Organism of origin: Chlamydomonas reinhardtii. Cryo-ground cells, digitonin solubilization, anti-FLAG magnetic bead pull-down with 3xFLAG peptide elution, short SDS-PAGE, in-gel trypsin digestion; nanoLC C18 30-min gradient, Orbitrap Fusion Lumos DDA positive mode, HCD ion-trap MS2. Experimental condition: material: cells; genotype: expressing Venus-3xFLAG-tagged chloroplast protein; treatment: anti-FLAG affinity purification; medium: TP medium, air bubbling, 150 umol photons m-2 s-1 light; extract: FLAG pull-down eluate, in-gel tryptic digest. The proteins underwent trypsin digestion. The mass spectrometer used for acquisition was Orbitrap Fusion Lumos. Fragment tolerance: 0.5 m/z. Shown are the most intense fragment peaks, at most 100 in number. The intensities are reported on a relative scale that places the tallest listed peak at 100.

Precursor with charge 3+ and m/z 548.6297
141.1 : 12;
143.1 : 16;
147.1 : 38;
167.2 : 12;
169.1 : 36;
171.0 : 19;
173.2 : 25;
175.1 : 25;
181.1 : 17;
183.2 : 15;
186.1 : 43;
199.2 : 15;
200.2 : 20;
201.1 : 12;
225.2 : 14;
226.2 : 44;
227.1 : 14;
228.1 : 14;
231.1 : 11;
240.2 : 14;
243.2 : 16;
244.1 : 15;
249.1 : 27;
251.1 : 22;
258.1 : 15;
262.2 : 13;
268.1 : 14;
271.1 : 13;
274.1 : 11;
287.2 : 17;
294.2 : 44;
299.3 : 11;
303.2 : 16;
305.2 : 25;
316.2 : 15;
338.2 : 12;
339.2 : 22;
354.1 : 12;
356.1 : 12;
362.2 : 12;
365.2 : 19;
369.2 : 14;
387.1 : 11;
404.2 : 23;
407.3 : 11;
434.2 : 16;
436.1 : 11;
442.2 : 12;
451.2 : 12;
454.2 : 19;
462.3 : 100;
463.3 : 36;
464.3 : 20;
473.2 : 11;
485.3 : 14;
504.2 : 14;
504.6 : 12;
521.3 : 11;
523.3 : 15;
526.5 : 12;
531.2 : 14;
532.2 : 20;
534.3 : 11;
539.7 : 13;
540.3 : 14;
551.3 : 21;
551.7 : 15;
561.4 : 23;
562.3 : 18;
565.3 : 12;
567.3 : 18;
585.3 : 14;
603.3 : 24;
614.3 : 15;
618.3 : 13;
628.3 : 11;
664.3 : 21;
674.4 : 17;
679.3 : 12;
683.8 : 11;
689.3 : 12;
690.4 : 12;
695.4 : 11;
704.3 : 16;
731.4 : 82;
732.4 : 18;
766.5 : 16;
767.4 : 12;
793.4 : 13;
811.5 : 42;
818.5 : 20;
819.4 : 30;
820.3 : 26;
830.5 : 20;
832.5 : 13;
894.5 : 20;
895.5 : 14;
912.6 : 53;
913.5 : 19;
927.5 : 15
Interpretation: NQENINLEKVPAFK [firm]
Modifications: none
Elemental formula: C73H118N20O23
Calculated mass: 1642.8679 Da
Share of listed intensity explained: 19%
Backbone bonds with an ion: 9 of 13
Taxon: Chlamydomonas reinhardtii
Fragment matches:
147.1: y1 +K
294.2: y2 +F
365.2: y3 +A
462.3: y4 +P
561.4: y5 +V
689.3: y6 +K
818.5: y7 +E
523.3: y9^2+ +NL
243.2: b2 +NQ
226.2: b2-17
463.3: y4 isotope